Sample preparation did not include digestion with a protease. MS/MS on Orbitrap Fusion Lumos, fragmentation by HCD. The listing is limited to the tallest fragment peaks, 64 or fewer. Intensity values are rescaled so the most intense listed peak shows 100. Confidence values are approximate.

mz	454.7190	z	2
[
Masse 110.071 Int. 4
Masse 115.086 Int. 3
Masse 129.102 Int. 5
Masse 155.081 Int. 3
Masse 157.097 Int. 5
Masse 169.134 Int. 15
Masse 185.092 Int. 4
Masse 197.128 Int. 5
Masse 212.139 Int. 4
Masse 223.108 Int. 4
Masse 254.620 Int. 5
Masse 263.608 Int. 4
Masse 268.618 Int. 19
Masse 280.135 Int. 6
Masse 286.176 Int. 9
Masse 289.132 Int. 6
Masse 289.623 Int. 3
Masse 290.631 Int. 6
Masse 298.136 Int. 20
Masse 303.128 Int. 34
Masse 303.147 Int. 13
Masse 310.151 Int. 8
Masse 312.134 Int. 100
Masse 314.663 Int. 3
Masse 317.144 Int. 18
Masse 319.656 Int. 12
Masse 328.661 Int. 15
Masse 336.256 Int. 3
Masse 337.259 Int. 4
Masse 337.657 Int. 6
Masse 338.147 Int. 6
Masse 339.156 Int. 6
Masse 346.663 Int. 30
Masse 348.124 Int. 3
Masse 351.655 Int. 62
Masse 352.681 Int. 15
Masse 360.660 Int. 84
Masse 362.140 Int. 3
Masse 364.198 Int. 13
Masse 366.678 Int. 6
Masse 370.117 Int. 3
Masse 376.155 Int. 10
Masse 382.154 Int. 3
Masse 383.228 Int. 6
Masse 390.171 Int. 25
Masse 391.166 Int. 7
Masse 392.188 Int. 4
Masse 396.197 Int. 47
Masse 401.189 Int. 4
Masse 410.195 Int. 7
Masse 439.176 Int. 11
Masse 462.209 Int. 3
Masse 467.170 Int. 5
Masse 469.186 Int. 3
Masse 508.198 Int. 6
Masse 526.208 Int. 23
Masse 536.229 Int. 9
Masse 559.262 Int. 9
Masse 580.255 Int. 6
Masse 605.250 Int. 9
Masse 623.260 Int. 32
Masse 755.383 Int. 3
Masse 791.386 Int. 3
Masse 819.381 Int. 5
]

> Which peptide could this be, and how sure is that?
SPM[Oxidation]HGPPVA
Conf.: high

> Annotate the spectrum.
110.07 is H immonium, 155.08 is int(GP), 157.10 is a2, 169.13 is int(PV-CO), 185.09 is b2, 197.13 is int(PV), 263.61 is b5^2+, 286.18 is y3, 303.13 is b6-H2O^2+, 312.13 is b6^2+, 351.66 is b7-H2O^2+, 360.66 is b7^2+, 382.15 is int(PM[Oxidation]H), 383.23 is y4, 401.19 is b8-H2O^2+, 410.20 is b8^2+, 439.18 is int(PM[Oxidation]HG), 462.21 is b5-CH4SO, 469.19 is b4, 508.20 is b5-H2O, 526.21 is b5, 536.23 is int(PM[Oxidation]HGP), 559.26 is b6-CH4SO, 605.25 is b6-H2O, 623.26 is b6, 755.38 is b8-CH4SO, 791.39 is a8, 819.38 is b8

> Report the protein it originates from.
Actin-binding protein WASF3 (WASF3, Q9UPY6), residues 417 to 425.

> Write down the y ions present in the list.
y3 and y4.